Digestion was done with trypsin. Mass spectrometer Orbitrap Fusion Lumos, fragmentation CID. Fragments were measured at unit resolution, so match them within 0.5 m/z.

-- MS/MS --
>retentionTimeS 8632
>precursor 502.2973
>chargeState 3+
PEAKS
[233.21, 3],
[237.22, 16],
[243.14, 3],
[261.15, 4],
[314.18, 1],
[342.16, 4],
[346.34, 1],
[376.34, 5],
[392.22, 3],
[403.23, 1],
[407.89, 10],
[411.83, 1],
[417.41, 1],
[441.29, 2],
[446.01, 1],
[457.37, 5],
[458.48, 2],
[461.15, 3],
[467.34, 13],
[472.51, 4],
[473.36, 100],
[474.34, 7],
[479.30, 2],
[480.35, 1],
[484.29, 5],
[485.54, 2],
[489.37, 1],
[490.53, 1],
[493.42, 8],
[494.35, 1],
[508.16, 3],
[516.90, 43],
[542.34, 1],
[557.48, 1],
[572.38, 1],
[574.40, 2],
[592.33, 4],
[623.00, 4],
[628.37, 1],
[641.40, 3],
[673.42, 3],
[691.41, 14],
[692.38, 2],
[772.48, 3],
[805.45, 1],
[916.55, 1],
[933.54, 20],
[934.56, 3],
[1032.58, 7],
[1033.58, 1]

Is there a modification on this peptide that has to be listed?
Yes. Reportable: a TMT 6/10/11-plex tag on K11.

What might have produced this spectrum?
- FLMSLVNQVPK(tmt)	0.99

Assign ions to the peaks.
- a2, 233.21
- y2++, 237.22
- b2-H2O, 243.14
- b2, 261.15
- y1, 376.34
- b3, 392.22
- y5++, 407.89
- y6++, 457.37
- b4-H2O, 461.15
- b8++, 467.34
- y2, 473.36
- y2 isotope, 474.34
- b4, 479.30
- b9++, 516.90
- b5, 592.33
- y9++, 623.00
- b6-H2O, 673.42
- b6, 691.41
- b6 isotope, 692.38
- b7, 805.45
- b8, 933.54
- b8 isotope, 934.56
- b9, 1032.58
- b9 isotope, 1033.58

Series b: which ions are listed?
b2, b3, b4, b5, b6, b7, b8 and b9.

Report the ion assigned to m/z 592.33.
The peak at m/z 592.33 comes from b5, that is, the first 5 residues (FLMSL), charge 1+.

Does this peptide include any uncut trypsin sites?
No, none.